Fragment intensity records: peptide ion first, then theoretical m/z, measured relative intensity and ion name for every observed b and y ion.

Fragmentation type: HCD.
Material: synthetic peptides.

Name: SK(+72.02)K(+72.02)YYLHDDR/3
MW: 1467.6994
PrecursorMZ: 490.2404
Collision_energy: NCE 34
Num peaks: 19
175.119 98 y1
271.620 38 y4^2
288.155 22 b2
290.146 84 y2
326.171 2 b4^2
328.162 16 y5^2
405.173 46 y3
409.693 18 y6^2
488.271 27 b3
491.225 17 y7^2
542.232 100 y4
590.288 2 b8^2
591.283 37 y8^2
651.335 7 b4
655.316 68 y5
691.341 5 y9^2
818.379 86 y6
981.442 50 y7
1181.559 3 y8

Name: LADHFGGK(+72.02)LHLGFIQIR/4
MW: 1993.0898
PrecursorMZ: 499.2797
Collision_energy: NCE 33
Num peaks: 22
175.119 23 y1
185.128 6 b2
288.203 22 y2
416.262 24 y3
492.293 15 y8^2
529.346 17 y4
565.654 25 y14^3
574.796 19 b10^2
603.997 12 y15^3
607.333 4 b16^3
627.676 33 y16^3
659.849 13 b12^2
676.414 14 y5
677.404 9 y11^2
705.914 57 y12^2
733.436 100 y6
779.449 62 y13^2
846.520 65 y7
847.978 6 y14^2
898.442 14 b8
983.578 31 y8
1096.663 10 y9

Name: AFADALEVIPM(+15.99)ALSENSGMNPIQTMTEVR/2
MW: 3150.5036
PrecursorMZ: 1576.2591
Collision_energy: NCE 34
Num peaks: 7
175.119 62 y1
219.113 45 b2
403.230 57 y3
504.278 56 y4
718.341 87 b7
817.409 100 b8
1074.561 78 y9

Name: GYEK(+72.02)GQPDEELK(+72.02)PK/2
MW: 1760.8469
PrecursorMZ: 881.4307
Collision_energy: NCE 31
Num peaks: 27
147.113 8 y1
221.092 33 b2
244.166 66 y2
350.135 13 b3
444.282 27 y3
514.269 3 y8^2
550.251 18 b4
557.366 5 y4
607.272 7 b5
686.408 9 y5
706.867 1 y11^2
735.331 6 b6
759.852 1 b12^2
771.388 1 y12^2
815.451 7 y6
832.384 1 b7
930.478 3 y7
947.411 1 b8
1027.531 100 y8
1076.453 1 b9
1155.589 6 y9
1205.496 2 b10
1212.611 36 y10
1318.580 1 b11
1412.727 5 y11
1518.696 1 b12
1541.769 2 y12

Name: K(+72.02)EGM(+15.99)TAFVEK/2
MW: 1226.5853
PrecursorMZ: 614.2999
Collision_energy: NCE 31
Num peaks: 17
147.113 86 y1
276.155 55 y2
330.166 63 b2
353.657 2 b6^2
375.224 50 y3
387.187 30 b3
421.210 1 y7^2
522.292 34 y4
534.223 9 b4
593.329 18 y5
694.377 34 y6
706.308 12 b6
841.412 7 y7
853.376 8 b7
898.434 100 y8
952.444 6 b8
1027.476 22 y9

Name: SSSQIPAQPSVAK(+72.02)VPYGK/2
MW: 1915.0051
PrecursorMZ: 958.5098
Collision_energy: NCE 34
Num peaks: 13
147.113 28 y1
175.071 34 b2
204.134 100 y2
367.198 89 y3
390.162 50 b4
464.250 90 y4
503.246 30 b5
563.319 19 y5
707.390 8 y13^2
763.435 10 y6
834.472 13 y7
1117.625 71 y10
1413.774 82 y13

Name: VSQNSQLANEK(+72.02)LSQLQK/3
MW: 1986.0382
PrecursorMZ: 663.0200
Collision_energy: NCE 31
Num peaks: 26
147.113 87 y1
187.108 12 b2
275.171 26 y2
315.166 4 b3
358.719 3 y6^2
388.255 9 y3
458.777 9 y7^2
516.241 22 b5
516.314 15 y4
603.346 100 y5
615.838 3 y10^2
636.315 8 b11^2
644.300 37 b6
692.857 2 b12^2
716.430 91 y6
757.384 8 b7
800.402 10 b14^2
828.421 4 b8
916.546 26 y7
920.974 3 b16^2
942.464 1 b9
1045.589 12 y8
1159.632 30 y9
1230.669 9 y10
1384.707 2 b12
1471.739 1 b13

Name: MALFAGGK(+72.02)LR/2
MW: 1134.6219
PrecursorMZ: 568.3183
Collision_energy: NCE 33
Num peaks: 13
175.119 13 y1
203.085 63 b2
288.203 6 y2
316.169 35 b3
410.737 2 y7^2
463.237 2 b4
488.319 2 y3
545.341 9 y4
602.362 71 y5
673.399 100 y6
820.468 87 y7
933.552 30 y8
1004.589 10 y9

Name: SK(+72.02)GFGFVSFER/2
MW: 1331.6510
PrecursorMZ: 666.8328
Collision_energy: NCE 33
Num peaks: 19
175.119 14 y1
288.155 22 b2
304.162 3 y2
345.177 26 b3
398.205 1 b7^2
451.230 3 y3
492.245 1 b4
538.262 13 y4
549.267 1 b5
623.317 1 y10^2
637.330 12 y5
696.335 1 b6
784.399 8 y6
795.404 1 b7
841.420 35 y7
988.489 18 y8
1029.504 2 b9
1045.510 100 y9
1245.626 1 y10

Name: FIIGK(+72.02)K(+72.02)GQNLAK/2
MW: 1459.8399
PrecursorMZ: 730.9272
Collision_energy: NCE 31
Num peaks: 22
147.113 32 y1
218.150 25 y2
261.160 100 b2
331.234 10 y3
374.244 3 b3
415.740 1 y7^2
431.265 3 b4
445.277 11 y4
515.798 14 y8^2
544.309 7 y9^2
573.336 4 y5
600.851 20 y10^2
630.357 47 y6
657.393 3 y11^2
830.473 46 y7
888.519 1 b7
1016.578 1 b8
1030.589 21 y8
1087.611 68 y9
1130.620 1 b9
1200.695 46 y10
1243.704 1 b10

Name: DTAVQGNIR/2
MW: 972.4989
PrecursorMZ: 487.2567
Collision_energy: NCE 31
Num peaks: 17
175.119 15 y1
217.082 20 b2
288.119 39 b3
288.203 3 y2
294.167 6 y5^2
343.701 5 y6^2
379.219 1 y7^2
387.187 8 b4
402.246 3 y3
429.743 1 y8^2
459.267 57 y4
515.246 1 b5
572.267 1 b6
587.326 100 y5
686.394 45 y6
757.432 38 y7
799.394 1 b8

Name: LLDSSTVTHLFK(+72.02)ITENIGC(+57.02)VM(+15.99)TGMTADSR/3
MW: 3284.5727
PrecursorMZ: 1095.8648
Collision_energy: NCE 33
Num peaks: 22
175.119 28 y1
227.175 28 b2
262.151 100 y2
342.202 10 b3
377.178 15 y3
448.215 9 y4
549.263 34 y5
680.303 8 y6
707.882 17 b12^2
737.325 37 y7
838.372 45 y8
936.491 7 b16^2
954.489 19 b9
985.408 31 y9
1067.573 19 b10
1084.476 21 y10
1214.642 44 b11
1275.135 8 b22^2
1301.528 8 y12
1414.758 38 b12
1527.842 22 b13
1871.975 9 b16

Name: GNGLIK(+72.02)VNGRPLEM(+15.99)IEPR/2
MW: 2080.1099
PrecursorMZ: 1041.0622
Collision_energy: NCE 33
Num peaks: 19
172.072 2 b2
175.119 12 y1
229.093 7 b3
272.172 100 y2
342.177 12 b4
401.214 3 y3
455.261 3 b5
514.298 4 y4
607.322 1 y10^2
655.377 3 b6
661.334 3 y5
754.446 2 b7
790.376 1 y6
955.530 1 y16^2
1081.611 10 b10
1291.748 2 b12
1420.791 14 b13
1567.826 1 b14
1809.953 9 b16